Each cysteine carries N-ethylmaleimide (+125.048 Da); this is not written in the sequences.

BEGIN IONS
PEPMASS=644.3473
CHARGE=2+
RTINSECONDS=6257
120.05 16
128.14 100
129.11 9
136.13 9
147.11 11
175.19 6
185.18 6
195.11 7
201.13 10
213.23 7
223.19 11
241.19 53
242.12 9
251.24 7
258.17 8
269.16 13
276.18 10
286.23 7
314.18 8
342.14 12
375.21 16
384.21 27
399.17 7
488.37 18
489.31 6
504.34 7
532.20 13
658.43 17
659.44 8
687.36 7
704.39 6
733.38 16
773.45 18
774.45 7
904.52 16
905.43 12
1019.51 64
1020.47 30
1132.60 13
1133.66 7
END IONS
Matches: {"(+42.01)-LLDMDGIIVEK": 0.80}
Measured neutral mass: 1286.680 Da
What each peak is:
  128.14 a1
  147.11 y1
  241.19 a2
  251.24 b2-18
  258.17 y2-18
  269.16 b2
  276.18 y2
  375.21 y3
  384.21 b3
  488.37 y4
  489.31 y4 isotope
  658.43 y6
  659.44 y6 isotope
  687.36 b6
  773.45 y7
  774.45 y7 isotope
  904.52 y8
  905.43 y8 isotope
  1019.51 y9
  1020.47 y9 isotope
  1132.60 y10
  1133.66 y10 isotope

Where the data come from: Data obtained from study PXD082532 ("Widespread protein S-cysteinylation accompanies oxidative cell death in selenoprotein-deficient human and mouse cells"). The study covers Homo sapiens and Mus musculus. Sample details: extract: in-gel tryptic digest. Digested with trypsin. The mass spectrometer used was Orbitrap Fusion Lumos, with HCD as the fragmentation method. Expect fragment mass errors of up to 0.5 m/z.